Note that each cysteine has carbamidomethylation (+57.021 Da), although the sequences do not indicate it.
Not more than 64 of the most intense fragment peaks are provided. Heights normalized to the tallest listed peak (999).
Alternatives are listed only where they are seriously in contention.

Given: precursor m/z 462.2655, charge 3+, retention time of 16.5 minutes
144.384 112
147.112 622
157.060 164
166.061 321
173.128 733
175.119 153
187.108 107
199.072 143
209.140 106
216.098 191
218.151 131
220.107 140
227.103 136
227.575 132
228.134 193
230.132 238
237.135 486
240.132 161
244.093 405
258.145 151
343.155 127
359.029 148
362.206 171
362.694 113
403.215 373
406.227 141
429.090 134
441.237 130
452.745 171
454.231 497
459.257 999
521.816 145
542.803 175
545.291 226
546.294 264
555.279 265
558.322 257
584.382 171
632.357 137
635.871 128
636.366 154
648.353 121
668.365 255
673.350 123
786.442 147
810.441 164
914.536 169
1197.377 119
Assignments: 147.11 = y1 +K | 362.21 = y3 +SQ | 459.26 = y4 +P | 230.13 = y4^2 | 558.32 = y5 +V | 673.35 = y6 +D | 786.44 = y7 +L | 914.54 = y8 +K | 521.82 = y9^2 +K | 635.87 = y11^2 +EV | 244.09 = b2 +NE | 343.16 = b3 +V | 258.15 = y2-NH3 | 454.23 = b4-NH3 | 810.44 = b7-NH3 | 216.10 = a2
Possible sequences:
1. NEVKKLDVPSQK [0.99]
Precursor error: +1.8 ppm; Explained intensity: 42%; Observed mass: 1383.775 Da

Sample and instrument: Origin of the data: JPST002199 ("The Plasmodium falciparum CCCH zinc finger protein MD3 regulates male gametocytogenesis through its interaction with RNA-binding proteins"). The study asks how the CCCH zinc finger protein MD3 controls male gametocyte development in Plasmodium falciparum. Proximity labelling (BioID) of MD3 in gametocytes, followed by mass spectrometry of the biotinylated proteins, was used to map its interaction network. Conditions of this sample: organism: Plasmodium falciparum. For digestion, trypsin was used. The data were collected using HCD fragmentation.